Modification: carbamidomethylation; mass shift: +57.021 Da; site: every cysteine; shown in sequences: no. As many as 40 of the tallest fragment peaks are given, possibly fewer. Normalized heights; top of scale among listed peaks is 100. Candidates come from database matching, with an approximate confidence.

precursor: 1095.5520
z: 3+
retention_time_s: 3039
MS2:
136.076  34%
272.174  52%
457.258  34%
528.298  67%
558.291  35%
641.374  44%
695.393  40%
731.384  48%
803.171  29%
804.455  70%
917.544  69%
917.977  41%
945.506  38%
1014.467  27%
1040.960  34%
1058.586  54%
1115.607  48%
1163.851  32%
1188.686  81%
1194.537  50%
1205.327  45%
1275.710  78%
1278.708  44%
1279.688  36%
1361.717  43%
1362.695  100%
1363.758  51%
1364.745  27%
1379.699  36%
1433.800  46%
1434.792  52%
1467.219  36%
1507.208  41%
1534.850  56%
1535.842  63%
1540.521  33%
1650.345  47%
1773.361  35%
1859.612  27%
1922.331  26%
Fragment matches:
136.076,imm(Y)
272.174,y2
457.258,y4
528.298,y5
558.291,b10++
641.374,y6
695.393,b6
731.384,b13-NH3++
804.455,y7
917.544,y8
1362.695,y13
1379.699,b12
Likeliest peptide: [Acetyl]-KNEPLASYLGYTVNSATASSGDVLYIAGQPR
Confidence in the match: tentative

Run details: The sample was prepared from Homo sapiens. Enzymatic digestion was performed using trypsin. The data were collected using HCD fragmentation.